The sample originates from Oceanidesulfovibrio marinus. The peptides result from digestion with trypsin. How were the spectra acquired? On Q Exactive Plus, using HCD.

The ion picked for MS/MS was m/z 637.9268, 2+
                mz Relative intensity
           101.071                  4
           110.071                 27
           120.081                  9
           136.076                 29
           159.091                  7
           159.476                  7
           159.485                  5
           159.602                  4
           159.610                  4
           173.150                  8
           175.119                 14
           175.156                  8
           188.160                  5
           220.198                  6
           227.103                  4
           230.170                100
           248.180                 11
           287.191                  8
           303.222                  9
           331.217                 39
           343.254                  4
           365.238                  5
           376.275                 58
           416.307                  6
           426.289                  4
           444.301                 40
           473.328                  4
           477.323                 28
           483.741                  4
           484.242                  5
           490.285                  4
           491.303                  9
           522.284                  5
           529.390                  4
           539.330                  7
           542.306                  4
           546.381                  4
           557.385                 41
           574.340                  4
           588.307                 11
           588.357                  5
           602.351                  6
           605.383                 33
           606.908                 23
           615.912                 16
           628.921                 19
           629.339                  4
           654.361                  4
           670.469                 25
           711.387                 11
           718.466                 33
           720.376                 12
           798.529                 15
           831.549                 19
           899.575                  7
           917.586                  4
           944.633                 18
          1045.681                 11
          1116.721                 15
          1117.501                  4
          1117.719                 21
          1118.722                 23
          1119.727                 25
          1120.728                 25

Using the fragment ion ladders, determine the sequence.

From precursor m/z 637.9268 and charge 2+, the neutral mass comes to 1273.839 Da.

For the y series, read from the C-terminus and start from water plus a proton (19.018):
y1 376.275: +357.257 = K(+229.16)
y2 477.323: +101.048 = T
y3 605.383: +128.060 = Q
y4 718.466: +113.083 = L/I
y5 831.549: +113.083 = L/I
y6 944.633: +113.084 = L/I
Delta mass, final y ion to intact peptide (MH+): 330.21 = T with the terminal +229.16

Beginning at a proton (1.007), read the b ions from the N-terminus:
b1 331.217: +330.210 = T with the terminal +229.16
b2 444.301: +113.084 = L/I
b3 557.385: +113.084 = L/I
b4 670.469: +113.084 = L/I
b5 798.529: +128.060 = Q
b6 899.575: +101.046 = T
Gap between the last b ion and the whole peptide (MH+, less water): 357.26 = K(+229.16)

The matched peptide reads [TMT6plex]-TLLLQTK[TMT6plex] and has a calculated mass of 1273.838 Da. Note that the steps do not separate L from I.

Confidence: 99%
Labelled peaks: intact tag at 230.170; y1 at 376.275; b3 at 557.385; b2 at 444.301; b1 at 331.217; y3 at 605.383; y4 at 718.466; y2 at 477.323; b4 at 670.469; y5 at 831.549; precursor-H2O^2 at 628.921; y6 at 944.633; b5 at 798.529; a1 at 303.222; b6 at 899.575; a2 at 416.307; y3-NH3 at 588.357; a3 at 529.390; immonium Q at 101.071; b2-H2O at 426.289